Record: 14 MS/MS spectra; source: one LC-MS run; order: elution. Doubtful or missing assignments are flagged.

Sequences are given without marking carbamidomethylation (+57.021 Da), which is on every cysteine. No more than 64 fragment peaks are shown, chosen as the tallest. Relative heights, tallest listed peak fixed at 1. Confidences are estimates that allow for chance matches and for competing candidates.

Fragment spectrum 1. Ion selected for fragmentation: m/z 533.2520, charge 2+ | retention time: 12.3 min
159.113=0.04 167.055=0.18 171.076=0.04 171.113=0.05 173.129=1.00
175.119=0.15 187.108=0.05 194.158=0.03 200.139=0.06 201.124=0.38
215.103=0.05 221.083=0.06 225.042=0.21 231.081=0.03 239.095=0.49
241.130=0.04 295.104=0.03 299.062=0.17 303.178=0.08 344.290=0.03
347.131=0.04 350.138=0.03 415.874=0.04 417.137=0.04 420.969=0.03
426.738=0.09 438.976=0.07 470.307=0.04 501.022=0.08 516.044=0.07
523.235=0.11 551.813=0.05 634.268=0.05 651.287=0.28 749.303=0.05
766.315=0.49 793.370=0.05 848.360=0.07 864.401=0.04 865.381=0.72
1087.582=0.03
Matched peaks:
a2	173.129
y1	175.119
internal-VD-CO	187.108
b2	201.124
internal-VD	215.103
y2	303.178
y4	523.235
y5-NH3	634.268
y5	651.287
y6	766.315
y7-NH3	848.360
y7	865.381
Candidate peptides:
1. TVVDQGM(+31.99)QR (90%)
Mods: dioxidation on M7
Bonds covered: 6 of 8
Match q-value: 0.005

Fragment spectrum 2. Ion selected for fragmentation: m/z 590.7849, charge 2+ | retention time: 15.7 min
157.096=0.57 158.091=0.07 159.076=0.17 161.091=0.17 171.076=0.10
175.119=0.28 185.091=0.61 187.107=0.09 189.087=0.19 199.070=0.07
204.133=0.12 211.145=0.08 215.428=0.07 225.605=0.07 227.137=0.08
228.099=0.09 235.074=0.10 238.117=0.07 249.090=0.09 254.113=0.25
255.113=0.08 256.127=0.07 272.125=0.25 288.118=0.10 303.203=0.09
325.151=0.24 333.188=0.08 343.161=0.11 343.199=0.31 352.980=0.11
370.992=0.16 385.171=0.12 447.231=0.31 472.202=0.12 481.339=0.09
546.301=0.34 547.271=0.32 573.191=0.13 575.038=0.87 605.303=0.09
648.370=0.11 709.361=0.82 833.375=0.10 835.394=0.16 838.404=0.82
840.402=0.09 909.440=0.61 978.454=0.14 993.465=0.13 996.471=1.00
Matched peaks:
a2	157.096
y1-NH3	158.091
internal-SA	159.076
y1	175.119
b2	185.091
b3-H2O	254.113
b3	272.125
internal-SAE	288.118
b4-H2O	325.151
y3	333.188
b4	343.161
y4	447.231
b5	472.202
y5	546.301
y6	709.361
y7	838.404
y8	909.440
y9-H2O	978.454
y9	996.471
Candidate peptides:
1. AP(+15.99)SAEYVNASR (65%)

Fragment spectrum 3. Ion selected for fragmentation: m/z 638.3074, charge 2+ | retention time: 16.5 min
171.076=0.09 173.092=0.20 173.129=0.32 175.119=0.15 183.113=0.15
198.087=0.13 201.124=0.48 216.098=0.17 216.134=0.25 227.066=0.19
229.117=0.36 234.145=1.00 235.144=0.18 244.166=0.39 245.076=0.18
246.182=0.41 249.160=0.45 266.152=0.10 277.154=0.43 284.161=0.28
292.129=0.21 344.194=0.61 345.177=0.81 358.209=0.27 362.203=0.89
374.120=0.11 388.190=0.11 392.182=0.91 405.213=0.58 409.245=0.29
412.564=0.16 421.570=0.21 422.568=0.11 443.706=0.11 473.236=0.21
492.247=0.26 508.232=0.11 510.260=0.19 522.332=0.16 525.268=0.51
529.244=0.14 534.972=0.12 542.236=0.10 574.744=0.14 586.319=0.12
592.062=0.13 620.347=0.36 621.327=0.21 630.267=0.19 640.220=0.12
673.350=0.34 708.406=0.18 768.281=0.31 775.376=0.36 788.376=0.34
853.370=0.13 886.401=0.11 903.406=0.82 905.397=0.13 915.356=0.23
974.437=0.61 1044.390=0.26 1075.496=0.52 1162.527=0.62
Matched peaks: nothing assigned
Candidate peptides: unidentified

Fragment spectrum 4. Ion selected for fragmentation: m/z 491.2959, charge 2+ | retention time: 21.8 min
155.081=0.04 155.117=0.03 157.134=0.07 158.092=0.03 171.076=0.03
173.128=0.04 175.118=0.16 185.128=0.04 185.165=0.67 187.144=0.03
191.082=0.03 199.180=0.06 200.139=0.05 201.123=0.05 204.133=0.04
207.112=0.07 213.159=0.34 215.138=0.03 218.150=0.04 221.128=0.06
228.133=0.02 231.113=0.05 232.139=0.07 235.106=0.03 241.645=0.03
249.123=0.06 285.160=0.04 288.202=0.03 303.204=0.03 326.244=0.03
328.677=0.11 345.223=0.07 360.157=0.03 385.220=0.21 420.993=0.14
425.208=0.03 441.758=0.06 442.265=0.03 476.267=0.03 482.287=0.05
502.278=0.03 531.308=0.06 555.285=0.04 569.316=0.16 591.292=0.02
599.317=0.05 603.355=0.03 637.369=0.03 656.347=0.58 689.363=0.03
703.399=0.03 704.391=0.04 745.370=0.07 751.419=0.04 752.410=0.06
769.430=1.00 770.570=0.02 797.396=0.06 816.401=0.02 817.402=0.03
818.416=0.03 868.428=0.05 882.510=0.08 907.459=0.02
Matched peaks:
y1-NH3	158.092
internal-LS-CO	173.128
y1	175.118
a2	185.165
internal-LS	201.123
b2	213.159
y2	232.139
y4^2	241.645
y5^2	285.160
b3	326.244
y6^2	328.677
y3	345.223
y7^2	385.220
y8^2	441.758
y4	482.287
y5	569.316
b6	637.369
y6	656.347
y7-H2O	751.419
y7-NH3	752.410
y7	769.430
y8	882.510
Candidate peptides:
1. VILSSHLGR (99%)
Mods: none
Bonds covered: 8 of 8
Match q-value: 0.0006

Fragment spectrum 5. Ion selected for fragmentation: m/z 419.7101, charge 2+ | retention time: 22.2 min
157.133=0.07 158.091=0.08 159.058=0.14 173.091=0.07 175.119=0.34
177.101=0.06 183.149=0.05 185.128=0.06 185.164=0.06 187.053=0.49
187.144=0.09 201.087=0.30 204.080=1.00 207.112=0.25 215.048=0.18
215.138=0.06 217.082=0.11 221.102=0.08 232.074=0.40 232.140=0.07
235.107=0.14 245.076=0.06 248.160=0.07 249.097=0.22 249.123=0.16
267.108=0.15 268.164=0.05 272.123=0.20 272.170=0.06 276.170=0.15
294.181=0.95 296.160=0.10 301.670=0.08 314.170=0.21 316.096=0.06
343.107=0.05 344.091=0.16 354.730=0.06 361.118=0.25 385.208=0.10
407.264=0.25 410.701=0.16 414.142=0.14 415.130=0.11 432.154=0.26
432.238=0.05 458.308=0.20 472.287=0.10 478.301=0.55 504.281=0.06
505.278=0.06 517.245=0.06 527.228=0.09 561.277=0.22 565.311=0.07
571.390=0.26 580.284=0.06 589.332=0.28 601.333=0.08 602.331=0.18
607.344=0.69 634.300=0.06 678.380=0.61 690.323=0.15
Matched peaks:
internal-AL-CO	157.133
internal-AE-CO	173.091
internal-AL	185.128
internal-AE	201.087
a2	204.080
b2	232.074
internal-AEA	272.123
y2-H2O	276.170
y2	294.181
internal-EAL-H2O	296.160
internal-EAL	314.170
b3-H2O	343.107
b3	361.118
internal-AEAL	385.208
y3	407.264
prec-H2O^2	410.701
b4-H2O	414.142
b4	432.154
y4	478.301
b5-H2O	527.228
y5-H2O	589.332
y5	607.344
y6	678.380
Candidate peptides:
1. CAEALFK (75%)

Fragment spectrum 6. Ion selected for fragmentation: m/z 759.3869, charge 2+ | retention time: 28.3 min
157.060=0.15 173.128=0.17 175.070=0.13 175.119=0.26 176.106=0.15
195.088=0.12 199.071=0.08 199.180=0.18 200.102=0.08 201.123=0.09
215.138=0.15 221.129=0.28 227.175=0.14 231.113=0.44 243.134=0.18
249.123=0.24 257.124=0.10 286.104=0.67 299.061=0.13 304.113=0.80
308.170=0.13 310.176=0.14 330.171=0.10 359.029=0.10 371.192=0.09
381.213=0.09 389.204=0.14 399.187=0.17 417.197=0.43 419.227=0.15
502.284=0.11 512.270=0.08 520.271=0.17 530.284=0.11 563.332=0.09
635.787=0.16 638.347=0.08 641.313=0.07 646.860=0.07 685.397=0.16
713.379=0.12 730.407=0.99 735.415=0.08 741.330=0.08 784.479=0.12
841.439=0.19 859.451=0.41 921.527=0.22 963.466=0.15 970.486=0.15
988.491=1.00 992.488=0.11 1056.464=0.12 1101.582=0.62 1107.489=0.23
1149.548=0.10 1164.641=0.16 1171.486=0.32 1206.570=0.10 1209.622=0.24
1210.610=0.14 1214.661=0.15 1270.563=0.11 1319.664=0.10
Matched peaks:
b2-H2O	157.060
b2	175.070
internal-LL-CO	199.180
y2-NH3	201.123
internal-LT	215.138
internal-LL	227.175
internal-EL	243.134
b3-H2O	286.104
b3	304.113
a4	389.204
b4-H2O	399.187
b4	417.197
y4	419.227
a5	502.284
b5-H2O	512.270
y5	520.271
b5	530.284
b6-H2O	641.313
y7-NH3	713.379
y7	730.407
y8-H2O	841.439
y8	859.451
y9-H2O	970.486
y9	988.491
y10	1101.582
y11	1214.661
Candidate peptides:
1. SSELLQ(+0.98)EPLTNSAK (99%)
Mods: deamidation on Q6
Bonds covered: 8 of 13
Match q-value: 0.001

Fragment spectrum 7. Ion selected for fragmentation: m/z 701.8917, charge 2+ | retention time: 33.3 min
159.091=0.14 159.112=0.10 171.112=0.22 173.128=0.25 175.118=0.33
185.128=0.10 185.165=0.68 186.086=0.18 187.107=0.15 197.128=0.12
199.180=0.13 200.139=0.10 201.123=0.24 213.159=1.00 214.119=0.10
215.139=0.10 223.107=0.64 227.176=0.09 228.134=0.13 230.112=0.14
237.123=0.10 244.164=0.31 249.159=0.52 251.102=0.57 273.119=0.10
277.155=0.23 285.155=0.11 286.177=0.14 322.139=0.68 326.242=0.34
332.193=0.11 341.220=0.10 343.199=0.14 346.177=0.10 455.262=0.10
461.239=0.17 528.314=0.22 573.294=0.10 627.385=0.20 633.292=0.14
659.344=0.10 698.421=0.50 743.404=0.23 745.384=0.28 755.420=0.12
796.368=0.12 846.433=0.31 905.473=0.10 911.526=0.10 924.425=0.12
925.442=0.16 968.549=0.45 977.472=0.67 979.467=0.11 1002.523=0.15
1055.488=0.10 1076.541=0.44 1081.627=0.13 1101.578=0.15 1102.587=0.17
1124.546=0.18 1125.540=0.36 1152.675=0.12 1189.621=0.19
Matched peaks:
a2	185.165
y2-H2O	200.139
y2-NH3	201.123
b2	213.159
internal-TGN	273.119
internal-GNL	285.155
b3	326.242
y3	332.193
y4	461.239
y7	745.384
y8	846.433
y9	977.472
y10	1076.541
y11	1189.621
Candidate peptides:
1. VLIVMTGNLENAK at M+1 (99%)
Mods: none
Bonds covered: 7 of 12
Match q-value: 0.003

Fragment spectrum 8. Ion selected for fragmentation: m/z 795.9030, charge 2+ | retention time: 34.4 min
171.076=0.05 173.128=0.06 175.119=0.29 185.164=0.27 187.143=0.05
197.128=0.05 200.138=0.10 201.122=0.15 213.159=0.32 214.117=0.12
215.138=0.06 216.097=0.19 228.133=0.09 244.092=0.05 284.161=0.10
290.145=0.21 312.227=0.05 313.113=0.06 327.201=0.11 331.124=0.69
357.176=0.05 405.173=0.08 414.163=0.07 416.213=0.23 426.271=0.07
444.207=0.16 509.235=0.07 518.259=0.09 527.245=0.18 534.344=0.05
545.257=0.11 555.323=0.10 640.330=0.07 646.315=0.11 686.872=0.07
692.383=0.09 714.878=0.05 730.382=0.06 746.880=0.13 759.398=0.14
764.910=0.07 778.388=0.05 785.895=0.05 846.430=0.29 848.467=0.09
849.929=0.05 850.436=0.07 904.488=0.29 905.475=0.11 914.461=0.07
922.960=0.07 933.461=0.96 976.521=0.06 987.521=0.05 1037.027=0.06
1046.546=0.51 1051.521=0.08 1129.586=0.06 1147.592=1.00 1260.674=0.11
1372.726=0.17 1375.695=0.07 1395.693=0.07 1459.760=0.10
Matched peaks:
internal-IS-CO	173.128
y1	175.119
internal-IT-CO	187.143
internal-IT-H2O	197.128
internal-IS	201.122
internal-IT	215.138
b3	216.097
internal-GAD	244.092
y2	290.145
b4-H2O	313.113
b4	331.124
internal-QID	357.176
y3	405.173
a5	416.213
b5	444.207
y4	518.259
b6-H2O	527.245
b6	545.257
b7-H2O	640.330
y5	646.315
y6	759.398
y7	846.430
y8	933.461
y9	1046.546
y10-H2O	1129.586
y10	1147.592
y11	1260.674
y12	1375.695
Candidate peptides:
1. SGADITISSLQIDDR (75%)

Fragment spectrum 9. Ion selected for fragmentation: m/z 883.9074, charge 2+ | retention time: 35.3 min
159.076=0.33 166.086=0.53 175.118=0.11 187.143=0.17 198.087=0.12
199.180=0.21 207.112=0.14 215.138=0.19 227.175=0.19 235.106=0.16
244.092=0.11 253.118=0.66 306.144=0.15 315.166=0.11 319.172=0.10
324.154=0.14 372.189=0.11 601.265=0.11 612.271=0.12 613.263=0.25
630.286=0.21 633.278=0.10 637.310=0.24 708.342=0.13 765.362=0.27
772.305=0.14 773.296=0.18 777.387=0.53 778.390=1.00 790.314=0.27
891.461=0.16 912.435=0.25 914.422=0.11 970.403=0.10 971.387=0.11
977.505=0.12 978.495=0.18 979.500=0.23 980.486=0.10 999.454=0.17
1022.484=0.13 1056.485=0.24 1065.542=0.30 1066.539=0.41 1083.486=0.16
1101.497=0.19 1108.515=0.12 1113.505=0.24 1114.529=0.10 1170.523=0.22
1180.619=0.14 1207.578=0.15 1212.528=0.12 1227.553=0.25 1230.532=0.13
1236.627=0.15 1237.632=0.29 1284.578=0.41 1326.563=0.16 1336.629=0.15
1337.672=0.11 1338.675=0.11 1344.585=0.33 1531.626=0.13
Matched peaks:
b2	159.076
y1	166.086
b3-H2O	198.087
y2-H2O	235.106
internal-EGG	244.092
y2	253.118
y3-H2O	306.144
internal-GVAS	315.166
y3	324.154
b7-H2O	612.271
b7-NH3	613.263
b7	630.286
b8-H2O	772.305
b8-NH3	773.296
b8	790.314
b10-H2O	970.403
b10-NH3	971.387
y10	977.505
b11-H2O	1083.486
b11	1101.497
b12-H2O	1212.528
b12	1230.532
b14-H2O	1326.563
b14	1344.585
Candidate peptides:
1. GTGTANQCPTIEGGVASF (99%)
Mods: only the fixed ones
Bonds covered: 9 of 17
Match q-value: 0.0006

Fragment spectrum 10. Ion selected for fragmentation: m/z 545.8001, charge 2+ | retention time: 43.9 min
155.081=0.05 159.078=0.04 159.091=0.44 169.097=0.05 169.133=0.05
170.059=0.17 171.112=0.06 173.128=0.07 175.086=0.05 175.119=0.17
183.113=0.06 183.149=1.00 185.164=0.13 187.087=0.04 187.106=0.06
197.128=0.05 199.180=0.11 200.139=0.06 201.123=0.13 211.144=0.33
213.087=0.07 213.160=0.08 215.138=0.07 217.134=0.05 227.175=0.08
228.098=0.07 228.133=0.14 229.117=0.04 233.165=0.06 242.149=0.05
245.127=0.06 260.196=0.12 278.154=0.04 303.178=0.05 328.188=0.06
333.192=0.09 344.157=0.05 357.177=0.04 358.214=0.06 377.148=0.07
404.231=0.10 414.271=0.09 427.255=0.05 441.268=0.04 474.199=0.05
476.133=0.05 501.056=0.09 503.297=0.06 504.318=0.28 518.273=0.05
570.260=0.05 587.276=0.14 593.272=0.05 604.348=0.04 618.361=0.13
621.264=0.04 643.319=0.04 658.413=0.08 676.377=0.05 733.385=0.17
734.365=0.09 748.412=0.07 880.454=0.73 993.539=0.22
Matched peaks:
a2	183.149
b2	211.144
internal-PF-CO	217.134
internal-PF	245.127
y2	260.196
b3	358.214
internal-FDN	377.148
internal-FDNP	474.199
y4	504.318
b5-NH3	570.260
b5	587.276
y5	618.361
y6	733.385
y7	880.454
y8	993.539
Candidate peptides:
1. PIFDNPFLK (99%)
Mods: none
Bonds covered: 6 of 8
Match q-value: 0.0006

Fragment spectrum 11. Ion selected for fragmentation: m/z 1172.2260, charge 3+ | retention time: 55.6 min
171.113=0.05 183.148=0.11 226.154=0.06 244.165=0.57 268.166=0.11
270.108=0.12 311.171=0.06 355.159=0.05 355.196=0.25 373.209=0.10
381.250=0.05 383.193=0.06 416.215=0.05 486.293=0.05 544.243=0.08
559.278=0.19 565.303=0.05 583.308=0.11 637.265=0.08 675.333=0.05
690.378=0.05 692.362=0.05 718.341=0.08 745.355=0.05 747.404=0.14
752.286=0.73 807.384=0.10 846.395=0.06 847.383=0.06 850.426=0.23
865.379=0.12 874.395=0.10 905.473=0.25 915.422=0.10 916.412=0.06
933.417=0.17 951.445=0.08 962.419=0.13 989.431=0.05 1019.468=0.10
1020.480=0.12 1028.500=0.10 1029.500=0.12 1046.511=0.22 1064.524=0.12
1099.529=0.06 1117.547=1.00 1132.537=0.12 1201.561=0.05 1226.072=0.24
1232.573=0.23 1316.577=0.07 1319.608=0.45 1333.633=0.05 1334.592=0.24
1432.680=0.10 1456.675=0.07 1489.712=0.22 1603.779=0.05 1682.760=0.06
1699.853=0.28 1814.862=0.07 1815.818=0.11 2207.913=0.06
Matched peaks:
internal-LG	171.113
y2-H2O	226.154
y2	244.165
internal-LPG	268.166
internal-PGD	270.108
b3-H2O	311.171
y3-H2O	355.196
y3	373.209
internal-PLGL	381.250
internal-LPGD	383.193
b4	416.215
y4	486.293
y11^2	559.278
internal-PLGLSD	583.308
internal-PGDYGF	637.265
b6-NH3	675.333
y6	690.378
b6	692.362
y15^2	745.355
y7	747.404
b7	807.384
b8-H2O	846.395
b8-NH3	847.383
y17^2	850.426
y9	905.473
b9-H2O	933.417
b9	951.445
y10	1020.480
b10-H2O	1046.511
b10	1064.524
y11-H2O	1099.529
y11	1117.547
b12-NH3	1201.561
y24^2	1226.072
y12	1232.573
b13-NH3	1316.577
y13	1319.608
b13	1333.633
y14	1432.680
y15	1489.712
b16-H2O	1682.760
y17	1699.853
y18	1814.862
b17	1815.818
Candidate peptides:
1. QSLSYLDGSLPGDYGFDPLGLSDPDGTGGFIEPK (75%)

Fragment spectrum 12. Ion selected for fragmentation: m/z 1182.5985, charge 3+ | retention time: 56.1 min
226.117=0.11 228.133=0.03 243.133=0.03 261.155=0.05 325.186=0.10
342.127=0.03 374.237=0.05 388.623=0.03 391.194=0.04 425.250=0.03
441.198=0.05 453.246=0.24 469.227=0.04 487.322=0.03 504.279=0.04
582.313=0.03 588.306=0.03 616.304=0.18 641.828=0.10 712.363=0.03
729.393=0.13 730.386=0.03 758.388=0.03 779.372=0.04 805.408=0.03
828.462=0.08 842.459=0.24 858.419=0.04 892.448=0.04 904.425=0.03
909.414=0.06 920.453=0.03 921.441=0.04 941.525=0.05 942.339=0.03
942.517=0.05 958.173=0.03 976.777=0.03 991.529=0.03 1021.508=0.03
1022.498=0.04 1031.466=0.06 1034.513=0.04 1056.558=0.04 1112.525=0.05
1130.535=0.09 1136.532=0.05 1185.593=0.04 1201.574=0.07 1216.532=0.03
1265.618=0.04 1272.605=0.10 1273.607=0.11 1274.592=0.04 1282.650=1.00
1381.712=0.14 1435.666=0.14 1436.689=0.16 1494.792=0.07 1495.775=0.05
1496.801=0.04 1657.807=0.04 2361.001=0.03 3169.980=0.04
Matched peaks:
internal-PQ	226.117
internal-QV	228.133
b2	243.133
y2	261.155
internal-PQV	325.186
internal-PED	342.127
y3	374.237
internal-VQY	391.194
internal-VPED	441.198
internal-PQVQ	453.246
internal-PEEI	469.227
y4	487.322
internal-VQYL	504.279
internal-PEEII	582.313
internal-PQVQY	616.304
y11^2	641.828
internal-PQVQYL	729.393
y7	842.459
y8	941.525
b9	1031.466
y9	1056.558
b10-H2O	1112.525
b10	1130.535
y10	1185.593
b11	1201.574
y11-NH3	1265.618
b12	1272.605
b12+i	1273.607
y11	1282.650
y12	1381.712
b13	1435.666
y13	1494.792
Candidate peptides:
1. ELVDDLAM(+15.99)QVAAYPQVQYLVPEDVPEEIINK at M+1 (98%)
Mods: oxidation on M8
Bonds covered: 16 of 30
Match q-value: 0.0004

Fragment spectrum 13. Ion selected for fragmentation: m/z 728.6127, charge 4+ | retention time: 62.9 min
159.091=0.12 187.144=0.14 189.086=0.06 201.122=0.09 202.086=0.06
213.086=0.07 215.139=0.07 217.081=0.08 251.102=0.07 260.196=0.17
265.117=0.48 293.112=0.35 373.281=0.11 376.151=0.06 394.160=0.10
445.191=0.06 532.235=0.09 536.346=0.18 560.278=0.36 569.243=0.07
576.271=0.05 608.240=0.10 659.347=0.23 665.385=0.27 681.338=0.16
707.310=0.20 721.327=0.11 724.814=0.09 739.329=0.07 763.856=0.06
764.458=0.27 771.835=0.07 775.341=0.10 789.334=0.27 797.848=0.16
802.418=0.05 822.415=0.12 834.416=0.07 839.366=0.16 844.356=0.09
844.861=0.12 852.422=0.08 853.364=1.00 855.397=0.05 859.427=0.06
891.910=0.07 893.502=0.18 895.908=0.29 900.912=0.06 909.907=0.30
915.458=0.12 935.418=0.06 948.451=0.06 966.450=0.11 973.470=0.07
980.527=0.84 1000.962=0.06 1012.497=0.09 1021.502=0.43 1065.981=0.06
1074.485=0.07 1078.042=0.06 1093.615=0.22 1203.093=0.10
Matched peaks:
y3^2	187.144
internal-SE-CO	189.086
internal-LS	201.122
internal-PD	213.086
internal-TL	215.139
internal-SE	217.081
internal-SY	251.102
y2	260.196
a2	265.117
b2	293.112
y3	373.281
b3-H2O	376.151
b3	394.160
internal-SEVE	445.191
y4	536.346
b5-H2O	576.271
y5	665.385
b6-H2O	739.329
y6	764.458
b7-H2O	852.422
y7	893.502
y15^2	915.458
y8	980.527
y17-H2O^2	1012.497
y17^2	1021.502
y18^2	1078.042
y9	1093.615
y20^2	1203.093
Candidate peptides:
1. YETLSYLPDLSQEQLLSEVEYLLK + a potassium ion in place of a proton (+37.956 Da) (site open) (90%)

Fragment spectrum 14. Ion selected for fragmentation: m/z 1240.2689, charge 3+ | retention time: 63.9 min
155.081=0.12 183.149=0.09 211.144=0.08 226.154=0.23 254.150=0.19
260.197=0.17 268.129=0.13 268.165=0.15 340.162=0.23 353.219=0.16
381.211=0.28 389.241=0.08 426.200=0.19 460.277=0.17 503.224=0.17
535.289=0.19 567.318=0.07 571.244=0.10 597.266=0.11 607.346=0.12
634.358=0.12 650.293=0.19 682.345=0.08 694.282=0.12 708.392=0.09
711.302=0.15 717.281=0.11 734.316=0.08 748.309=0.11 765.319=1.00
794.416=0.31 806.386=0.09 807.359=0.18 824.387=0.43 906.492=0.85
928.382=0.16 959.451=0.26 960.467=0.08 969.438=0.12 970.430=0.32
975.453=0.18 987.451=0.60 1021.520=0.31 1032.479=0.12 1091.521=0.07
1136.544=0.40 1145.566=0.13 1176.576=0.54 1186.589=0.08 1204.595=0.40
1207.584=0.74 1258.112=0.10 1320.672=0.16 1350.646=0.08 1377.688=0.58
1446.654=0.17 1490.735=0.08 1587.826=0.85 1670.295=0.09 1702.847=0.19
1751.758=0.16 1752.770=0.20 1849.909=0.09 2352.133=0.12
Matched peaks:
internal-PG	155.081
internal-LP-CO	183.149
internal-LP	211.144
internal-PGV	254.150
y2	260.197
b3	268.129
internal-GLP	268.165
internal-PGGQ	340.162
a4	353.219
b4	381.211
y3	389.241
internal-PGVGD	426.200
y4	460.277
internal-PGGQY	503.224
b6	535.289
internal-PLGLAD	567.318
y5	607.346
b7	634.358
internal-PGGQYF	650.293
y6	708.392
y15^2	794.416
y8	906.492
b11-H2O	959.451
y9	1021.520
b12	1091.521
y10	1136.544
y22^2	1176.576
b13-H2O	1186.589
b13	1204.595
y11	1207.584
y23^2	1258.112
y12	1320.672
b14-NH3	1350.646
y13	1377.688
y15	1587.826
y16	1702.847
y17	1849.909
y22	2352.133
Candidate peptides:
1. IN(-17.03)GLPGVGDGNNLYPGGQYFDPLGLADDPTTFAELK (70%)

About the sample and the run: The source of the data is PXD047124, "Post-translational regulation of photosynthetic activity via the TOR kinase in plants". The material is from Nicotiana benthamiana. Agroinfiltrated leaves; biotin-labelled proteins enriched on streptavidin beads, or GFP-fusions immunoprecipitated with anti-GFP nanobody beads; on-bead or S-trap trypsin digestion; C18 nanoLC, Q Exactive Plus positive mode, top-10 DDA. Sample details: material: leaf; treatment: biotin labelling; time: 30 min; extract: streptavidin enrichment of biotinylated proteins. The proteins were cleaved with trypsin. Fragmentation was done with HCD.